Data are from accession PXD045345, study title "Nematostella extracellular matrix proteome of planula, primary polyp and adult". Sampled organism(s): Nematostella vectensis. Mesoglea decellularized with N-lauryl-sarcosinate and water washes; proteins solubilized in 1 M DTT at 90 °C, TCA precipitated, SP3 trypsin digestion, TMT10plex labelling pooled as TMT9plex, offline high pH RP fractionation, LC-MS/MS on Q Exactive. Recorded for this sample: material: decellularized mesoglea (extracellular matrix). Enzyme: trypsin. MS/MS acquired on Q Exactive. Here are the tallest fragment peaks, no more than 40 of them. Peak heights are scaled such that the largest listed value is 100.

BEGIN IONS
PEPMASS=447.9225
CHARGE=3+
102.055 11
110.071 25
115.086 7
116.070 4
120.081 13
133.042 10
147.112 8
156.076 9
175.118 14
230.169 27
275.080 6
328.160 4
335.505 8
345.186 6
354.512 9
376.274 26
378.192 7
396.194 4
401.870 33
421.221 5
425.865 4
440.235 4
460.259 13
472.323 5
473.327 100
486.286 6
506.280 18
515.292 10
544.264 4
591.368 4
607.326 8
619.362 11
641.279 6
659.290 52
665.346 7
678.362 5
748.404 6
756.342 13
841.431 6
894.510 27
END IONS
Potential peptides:
  C[Carbamidomethyl]NLRDPIPK[TMT6plex] - confident, 99%
Modifications: carbamidomethylation on C1 and a TMT 6/10/11-plex tag on K9; Calculated monoisotopic mass: 1340.7437 Da; Mass error: +1.4 ppm; Share of listed intensity explained: 45%; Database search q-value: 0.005; Residues whose order the peaks leave open: L3-R4
Annotated peaks: {"y1": 376.274, "y2": 473.327, "y8^2": 591.368, "b2": 275.080, "b4": 544.264, "b5": 659.290, "b6": 756.342, "b5-18": 641.279, "a1": 133.042, "intact tag": 230.169}